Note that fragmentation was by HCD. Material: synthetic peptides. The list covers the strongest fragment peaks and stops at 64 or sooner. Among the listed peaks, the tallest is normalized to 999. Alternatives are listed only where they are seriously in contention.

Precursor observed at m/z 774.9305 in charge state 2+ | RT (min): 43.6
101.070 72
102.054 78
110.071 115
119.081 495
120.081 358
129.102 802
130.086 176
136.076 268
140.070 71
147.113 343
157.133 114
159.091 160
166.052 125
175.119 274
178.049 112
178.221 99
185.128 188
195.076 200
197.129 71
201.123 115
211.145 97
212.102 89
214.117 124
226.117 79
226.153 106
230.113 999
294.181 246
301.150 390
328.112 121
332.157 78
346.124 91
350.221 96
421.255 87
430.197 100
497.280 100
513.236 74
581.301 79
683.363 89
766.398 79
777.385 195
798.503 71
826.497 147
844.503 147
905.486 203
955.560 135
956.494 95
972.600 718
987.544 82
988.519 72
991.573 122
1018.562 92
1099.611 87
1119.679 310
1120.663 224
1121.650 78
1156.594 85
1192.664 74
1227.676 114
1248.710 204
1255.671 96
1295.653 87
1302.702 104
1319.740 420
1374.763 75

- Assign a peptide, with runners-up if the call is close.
  TQAEFPLRALQFK
Probability correct: 99%
Also possible: none

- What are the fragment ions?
  b_2 at 230.113, y_1-H2O at 129.102, y_8 at 972.600, y_11 at 1319.740, b_3 at 301.150, imm F at 120.081, y_1 at 147.113, y_2 at 294.181, y_10 at 1248.710, AL internal at 185.128, y_1-NH3 at 130.086, a_11 at 1227.676, AL-CO internal at 157.133, b_4 at 430.197, PL internal at 211.145, b_11 at 1255.671, b_2-H2O at 212.102, imm E at 102.054, imm Q at 101.070

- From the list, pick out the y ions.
  y1, y2, y8, y10 and y11.

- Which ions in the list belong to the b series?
  b2, b3, b4 and b11.

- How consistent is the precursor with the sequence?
  m/z (calc) = 774.9303; error = +0.3 ppm.